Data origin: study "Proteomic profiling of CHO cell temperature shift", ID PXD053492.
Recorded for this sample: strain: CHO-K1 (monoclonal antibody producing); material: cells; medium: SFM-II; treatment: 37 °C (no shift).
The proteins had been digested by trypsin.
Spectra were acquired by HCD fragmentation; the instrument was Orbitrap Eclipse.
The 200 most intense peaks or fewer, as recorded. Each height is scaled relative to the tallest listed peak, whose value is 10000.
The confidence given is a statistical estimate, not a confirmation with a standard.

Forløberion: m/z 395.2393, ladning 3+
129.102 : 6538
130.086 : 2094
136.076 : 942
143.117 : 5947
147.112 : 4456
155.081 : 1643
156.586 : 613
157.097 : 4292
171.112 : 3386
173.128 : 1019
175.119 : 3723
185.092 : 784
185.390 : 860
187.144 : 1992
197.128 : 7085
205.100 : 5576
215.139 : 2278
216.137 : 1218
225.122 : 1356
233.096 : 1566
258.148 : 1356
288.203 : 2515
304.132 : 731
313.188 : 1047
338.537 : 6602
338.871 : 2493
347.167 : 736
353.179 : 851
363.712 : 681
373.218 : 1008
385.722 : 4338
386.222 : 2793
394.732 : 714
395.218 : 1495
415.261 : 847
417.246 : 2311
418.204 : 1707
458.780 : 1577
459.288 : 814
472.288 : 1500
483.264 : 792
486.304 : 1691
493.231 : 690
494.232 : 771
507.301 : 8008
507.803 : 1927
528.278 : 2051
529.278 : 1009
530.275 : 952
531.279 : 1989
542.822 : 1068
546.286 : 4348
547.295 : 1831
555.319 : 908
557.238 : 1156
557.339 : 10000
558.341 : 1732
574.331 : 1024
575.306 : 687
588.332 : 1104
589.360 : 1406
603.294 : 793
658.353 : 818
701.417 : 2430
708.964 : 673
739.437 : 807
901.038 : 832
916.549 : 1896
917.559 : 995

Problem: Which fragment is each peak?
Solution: 147.112: y1 +K | 459.288: y4 +ALQ | 588.332: y5 +E | 701.417: y6 +L | 415.261: y7++ +K | 916.549: y8 +S | 458.780: y8++ | 507.301: y9++ +P | 338.537: y9+++ | 542.822: y10++ +A | 171.112: b2 +VA | 129.102: y1-H2O | 130.086: y1-NH3 | 258.148: y2-NH3 | 143.117: a2 | 313.188: internal-PSK | 338.871: y9+++ M+1 | 507.803: y9++ M+1 | 917.559: y8 M+1

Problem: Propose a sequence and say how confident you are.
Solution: VAPSKLEALQK
Confidence: 0.99